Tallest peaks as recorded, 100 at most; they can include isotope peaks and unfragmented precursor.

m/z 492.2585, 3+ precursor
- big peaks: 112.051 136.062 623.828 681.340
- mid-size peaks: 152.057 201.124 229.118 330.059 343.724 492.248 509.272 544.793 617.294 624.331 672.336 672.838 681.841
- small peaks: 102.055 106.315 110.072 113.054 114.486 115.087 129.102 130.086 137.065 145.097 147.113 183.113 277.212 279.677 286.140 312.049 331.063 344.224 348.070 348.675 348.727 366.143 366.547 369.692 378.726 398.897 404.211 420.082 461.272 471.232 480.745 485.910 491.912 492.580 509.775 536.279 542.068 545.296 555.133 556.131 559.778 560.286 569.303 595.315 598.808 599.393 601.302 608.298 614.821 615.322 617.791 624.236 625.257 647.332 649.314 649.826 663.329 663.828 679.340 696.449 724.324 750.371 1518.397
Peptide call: LDGTASEDGRVRAK
Confidence: confident, 99%
Runners-up: none found
Mods: none
Calculated mass: 1473.7536 Da
Mass error: +0.1 ppm
Matched intensity: 50%
Bond coverage: 7 of 13
Taxon: Homo sapiens
Observed mass: 1473.754 Da
Residues the ladder does not order: S6-D8, G9-A13
Annotation: 623.828 -> y12++ | 681.340 -> y13++ | 681.841 -> y13++ isotope | 624.331 -> y12++ isotope | 544.793 -> y10++ | 229.118 -> b2 | 672.336 -> y13-H2O++ | 201.124 -> a2 | 509.272 -> y9++ | 672.838 -> y13-H2O++ isotope | 343.724 -> y6++ | 147.113 -> y1 | 614.821 -> y12-H2O++ | 129.102 -> y1-H2O | 595.315 -> y11++ | 130.086 -> y1-NH3 | 615.322 -> y12-H2O++ isotope | 509.775 -> y9++ isotope | 536.279 -> y10-NH3++ | 545.296 -> y10++ isotope | 102.055 -> imm E | 286.140 -> b3 | 344.224 -> y6++ isotope

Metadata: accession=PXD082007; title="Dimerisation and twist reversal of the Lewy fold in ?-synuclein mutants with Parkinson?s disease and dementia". The analysed material came from Homo sapiens. Conditions of this sample: material: brain; extract: sarkosyl-insoluble fraction; method: label-free LC-MS/MS, Q Exactive Plus. The peptides result from digestion with trypsin. Note that fragmentation was by HCD.